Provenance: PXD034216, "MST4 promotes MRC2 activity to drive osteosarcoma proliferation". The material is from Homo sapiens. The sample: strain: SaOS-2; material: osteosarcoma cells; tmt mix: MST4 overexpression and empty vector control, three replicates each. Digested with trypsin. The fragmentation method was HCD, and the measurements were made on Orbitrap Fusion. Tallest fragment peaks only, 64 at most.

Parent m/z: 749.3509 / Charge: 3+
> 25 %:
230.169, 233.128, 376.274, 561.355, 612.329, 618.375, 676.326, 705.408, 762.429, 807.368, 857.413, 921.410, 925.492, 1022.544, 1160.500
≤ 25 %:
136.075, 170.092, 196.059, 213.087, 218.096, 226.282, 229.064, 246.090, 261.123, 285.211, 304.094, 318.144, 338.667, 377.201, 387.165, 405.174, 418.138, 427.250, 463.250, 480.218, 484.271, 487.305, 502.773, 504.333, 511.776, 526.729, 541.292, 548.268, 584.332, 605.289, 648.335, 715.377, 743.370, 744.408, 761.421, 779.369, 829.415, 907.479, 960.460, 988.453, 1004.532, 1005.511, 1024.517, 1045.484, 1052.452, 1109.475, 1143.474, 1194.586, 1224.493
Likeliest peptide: (+229.16)-M(+15.99)GGGGAMNMGDPYGSGGQK(+229.16)
Certainty: very high, 99%
Runners-up: nothing close
Molecular formula: C86[13C]8H150N24[15N]2O31S3; Bonds covered: 16 of 18; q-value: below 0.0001; Protein's organism: Homo sapiens; Residues whose order the peaks leave open: none
Peak identities:
  136.075 Y immonium
  213.087 internal-DP
  218.096 internal-MN-CO
  230.169 intact tag
  233.128 internal-PY-CO
  246.090 internal-MN
  261.123 internal-PY
  304.094 internal-MGD
  318.144 internal-PYG
  376.274 y1
  377.201 b1
  405.174 internal-PYGS
  418.138 internal-NMGD
  427.250 b3-CH4SO
  463.250 y7²⁺
  484.271 b4-CH4SO
  487.305 y2-NH3
  502.773 y8-H2O²⁺
  504.333 y2
  511.776 y8²⁺
  541.292 b5-CH4SO
  548.268 b4
  561.355 y3
  605.289 b5
  612.329 b6-CH4SO
  618.375 y4
  648.335 a6
  676.326 b6
  705.408 y5
  743.370 b7-CH4SO
  762.429 y6
  779.369 a7
  807.368 b7
  857.413 b8-CH4SO
  907.479 y7-H2O
  921.410 b8
  925.492 y7
  988.453 b9-CH4SO
  1004.532 y8-H2O
  1005.511 y8-NH3
  1022.544 y8
  1052.452 b9
  1109.475 b10
  1160.500 b11-CH4SO
  1194.586 y10
  1224.493 b11